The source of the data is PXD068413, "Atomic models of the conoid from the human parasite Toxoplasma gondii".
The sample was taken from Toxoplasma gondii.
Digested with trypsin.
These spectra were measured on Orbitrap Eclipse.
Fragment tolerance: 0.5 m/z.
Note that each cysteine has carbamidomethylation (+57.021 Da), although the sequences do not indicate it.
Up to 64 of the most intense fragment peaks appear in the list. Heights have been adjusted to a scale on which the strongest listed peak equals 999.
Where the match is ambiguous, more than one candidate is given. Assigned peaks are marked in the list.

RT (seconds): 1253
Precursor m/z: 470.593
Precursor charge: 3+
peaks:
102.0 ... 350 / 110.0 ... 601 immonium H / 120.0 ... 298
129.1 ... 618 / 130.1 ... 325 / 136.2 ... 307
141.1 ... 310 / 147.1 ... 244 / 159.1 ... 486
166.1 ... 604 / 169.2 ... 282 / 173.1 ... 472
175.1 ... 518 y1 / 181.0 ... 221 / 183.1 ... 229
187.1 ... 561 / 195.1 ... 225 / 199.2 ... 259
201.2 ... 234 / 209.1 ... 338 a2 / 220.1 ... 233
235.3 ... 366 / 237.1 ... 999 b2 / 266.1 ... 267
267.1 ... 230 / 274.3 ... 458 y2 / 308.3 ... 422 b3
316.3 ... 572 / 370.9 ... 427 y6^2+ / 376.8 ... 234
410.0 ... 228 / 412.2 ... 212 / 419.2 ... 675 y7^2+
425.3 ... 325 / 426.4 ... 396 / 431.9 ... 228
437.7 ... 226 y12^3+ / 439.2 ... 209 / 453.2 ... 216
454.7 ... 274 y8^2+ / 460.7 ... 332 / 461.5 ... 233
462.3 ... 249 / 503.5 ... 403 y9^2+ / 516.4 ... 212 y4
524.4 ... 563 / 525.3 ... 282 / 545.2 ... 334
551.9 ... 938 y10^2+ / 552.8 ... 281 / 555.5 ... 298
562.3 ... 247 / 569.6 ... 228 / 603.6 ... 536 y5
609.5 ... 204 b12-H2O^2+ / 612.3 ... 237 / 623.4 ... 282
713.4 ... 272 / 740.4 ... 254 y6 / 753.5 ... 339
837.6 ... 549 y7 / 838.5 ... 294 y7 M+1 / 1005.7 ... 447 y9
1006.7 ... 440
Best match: VHAPPAPHSIEVR (99%)
Modified residues: none
Elemental formula: C63H100N20O17
Intensity explained: 38%
Bonds covered: 11 of 12
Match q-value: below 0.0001
Species: Toxoplasma gondii
Stretches of unproven order: I10-E11